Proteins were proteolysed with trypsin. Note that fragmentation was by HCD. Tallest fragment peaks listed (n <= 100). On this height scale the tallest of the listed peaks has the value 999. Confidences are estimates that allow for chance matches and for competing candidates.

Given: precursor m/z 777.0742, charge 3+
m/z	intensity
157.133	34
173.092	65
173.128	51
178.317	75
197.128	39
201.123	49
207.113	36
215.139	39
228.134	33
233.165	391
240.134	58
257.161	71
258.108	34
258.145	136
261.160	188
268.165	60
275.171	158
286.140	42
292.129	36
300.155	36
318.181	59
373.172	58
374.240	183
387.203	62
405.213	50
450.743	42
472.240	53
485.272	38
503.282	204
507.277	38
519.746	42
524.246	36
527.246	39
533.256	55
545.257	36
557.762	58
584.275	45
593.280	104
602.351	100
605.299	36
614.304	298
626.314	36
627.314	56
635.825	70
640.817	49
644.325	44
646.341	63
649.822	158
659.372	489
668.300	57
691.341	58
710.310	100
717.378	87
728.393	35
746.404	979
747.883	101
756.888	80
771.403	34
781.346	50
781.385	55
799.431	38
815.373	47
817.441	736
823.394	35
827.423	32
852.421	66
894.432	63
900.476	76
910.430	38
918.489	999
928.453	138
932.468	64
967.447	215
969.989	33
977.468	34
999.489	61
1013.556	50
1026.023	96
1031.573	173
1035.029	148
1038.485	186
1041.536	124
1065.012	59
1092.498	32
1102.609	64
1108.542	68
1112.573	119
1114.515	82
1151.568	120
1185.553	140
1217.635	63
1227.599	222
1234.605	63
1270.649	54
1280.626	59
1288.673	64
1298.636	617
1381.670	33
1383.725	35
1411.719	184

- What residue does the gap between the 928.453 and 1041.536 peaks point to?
  It works out to 113.083, which fits leucine or isoleucine (L/I) (residue mass 113.084).

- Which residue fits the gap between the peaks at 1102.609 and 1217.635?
  The residue mass of aspartate (D) is 115.027, which matches the gap of 115.026.

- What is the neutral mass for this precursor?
  Take the m/z, subtract 1.00728, multiply what remains by 3, and you get 2328.201 Da.

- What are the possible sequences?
  LFGSIGTHDIADALTASGVEVQK 99%

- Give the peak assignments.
  173.092 is internal TA, 173.128 is internal SI-CO, 197.128 is internal LT-H2O, 201.123 is internal SI, 215.139 is internal LT, 228.134 is internal VQ, 233.165 is a2, 257.161 is y2-H2O, 258.108 is internal ADA, 258.145 is y2-NH3, 261.160 is b2, 275.171 is y2, 286.140 is internal GVE, 292.129 is internal FGS, 300.155 is internal DIA, 318.181 is b3, 373.172 is internal SGVE, 374.240 is y3, 387.203 is b4-H2O, 405.213 is b4, 450.743 is y9-H2O^2+, 485.272 is y4-H2O, 503.282 is y4, 602.351 is y5, 605.299 is b12-H2O^2+, 614.304 is b12^2+, 640.817 is b13-H2O^2+, 649.822 is b13^2+, 659.372 is y6, 728.393 is y7-H2O, 746.404 is y7, 747.883 is b15-H2O^2+, 756.888 is b15^2+, 771.403 is p-NH3^3+, 799.431 is y8-H2O, 817.441 is y8, 827.423 is y16^2+, 900.476 is y9-H2O, 918.489 is y9, 928.453 is b9, 1013.556 is y10-H2O, 1026.023 is y21-H2O^2+, 1031.573 is y10, 1035.029 is y21^2+, 1041.536 is b10, 1102.609 is y11, 1112.573 is b11, 1217.635 is y12, 1227.599 is b12, 1270.649 is a13, 1280.626 is b13-H2O, 1288.673 is y13, 1298.636 is b13, 1383.725 is a14, 1411.719 is b14

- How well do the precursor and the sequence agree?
  +2.0 ppm, based on a calculated m/z of 777.0727.

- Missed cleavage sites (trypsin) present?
  No, none.

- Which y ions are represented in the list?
  y2, y3, y4, y5, y6, y7, y8, y9, y10, y11, y12, y13, y16 and y21.